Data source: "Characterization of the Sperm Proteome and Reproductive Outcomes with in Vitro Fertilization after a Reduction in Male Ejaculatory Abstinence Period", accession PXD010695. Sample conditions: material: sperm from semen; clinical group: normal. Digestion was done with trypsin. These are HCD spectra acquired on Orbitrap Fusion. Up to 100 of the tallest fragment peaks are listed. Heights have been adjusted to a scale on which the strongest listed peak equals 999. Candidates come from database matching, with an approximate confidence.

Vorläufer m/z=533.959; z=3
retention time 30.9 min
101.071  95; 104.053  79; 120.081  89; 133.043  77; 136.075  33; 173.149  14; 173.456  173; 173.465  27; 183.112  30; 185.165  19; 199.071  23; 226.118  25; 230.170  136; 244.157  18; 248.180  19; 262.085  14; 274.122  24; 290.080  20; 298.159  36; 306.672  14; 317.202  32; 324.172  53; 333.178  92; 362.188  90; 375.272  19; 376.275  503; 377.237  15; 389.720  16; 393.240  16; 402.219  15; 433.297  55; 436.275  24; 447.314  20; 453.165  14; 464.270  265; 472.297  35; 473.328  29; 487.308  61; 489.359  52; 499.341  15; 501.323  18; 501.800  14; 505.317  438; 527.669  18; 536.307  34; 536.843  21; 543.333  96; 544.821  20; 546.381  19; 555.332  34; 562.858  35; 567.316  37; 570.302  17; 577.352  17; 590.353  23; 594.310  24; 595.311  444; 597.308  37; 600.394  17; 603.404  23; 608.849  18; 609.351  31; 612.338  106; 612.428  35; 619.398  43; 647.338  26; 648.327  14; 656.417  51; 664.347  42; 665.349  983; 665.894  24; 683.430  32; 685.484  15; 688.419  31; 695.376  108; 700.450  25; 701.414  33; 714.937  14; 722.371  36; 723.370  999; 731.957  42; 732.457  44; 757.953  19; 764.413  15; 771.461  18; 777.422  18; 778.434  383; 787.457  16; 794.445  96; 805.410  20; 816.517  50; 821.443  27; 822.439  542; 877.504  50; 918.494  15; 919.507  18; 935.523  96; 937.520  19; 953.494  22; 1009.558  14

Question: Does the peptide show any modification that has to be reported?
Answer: Yes, the peptide has a TMT 6/10/11-plex tag on the N-terminus, carbamidomethylation on C7 and a TMT 6/10/11-plex tag on K9.

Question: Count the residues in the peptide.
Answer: Its length is 9 residues.

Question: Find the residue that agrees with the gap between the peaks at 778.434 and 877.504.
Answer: A difference of 99.070 is observed; it matches valine (V), residue mass 99.068.

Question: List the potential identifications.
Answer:
  [+229.1629]-SFMQVLC[+57.0215]EK[+229.1629] (high)

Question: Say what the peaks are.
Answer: {"101.071": "imm(Q)", "104.053": "imm(M)", "120.081": "imm(F)", "133.043": "imm(C(cam))", "230.170": "intact tag", "244.157": "y_2-H2O(2+)", "262.085": "int C[+57.0215]E-CO", "274.122": "int LC[+57.0215]", "290.080": "int C[+57.0215]E", "317.202": "b_1", "324.172": "y_3-H2O(2+)", "333.178": "y_3(2+)", "376.275": "y_1", "389.720": "y_4(2+)", "436.275": "a_2", "464.270": "b_2", "487.308": "y_2-H2O", "505.317": "y_2", "567.316": "a_3", "595.311": "b_3", "647.338": "y_3-H2O", "648.327": "y_3-NH3", "665.349": "y_3", "695.376": "a_4", "723.370": "b_4", "778.434": "y_4", "794.445": "a_5", "805.410": "b_5-NH3", "822.439": "b_5", "877.504": "y_5", "918.494": "b_6-NH3", "935.523": "b_6"}
Apparently also in the isolation window: [+229.1629]-GVLLFGPPGTGK[+229.1629] (3+, m/z 534.33): y_2 433.297, b_3 499.341, b_4 612.428, y_5 688.419, b_6 816.517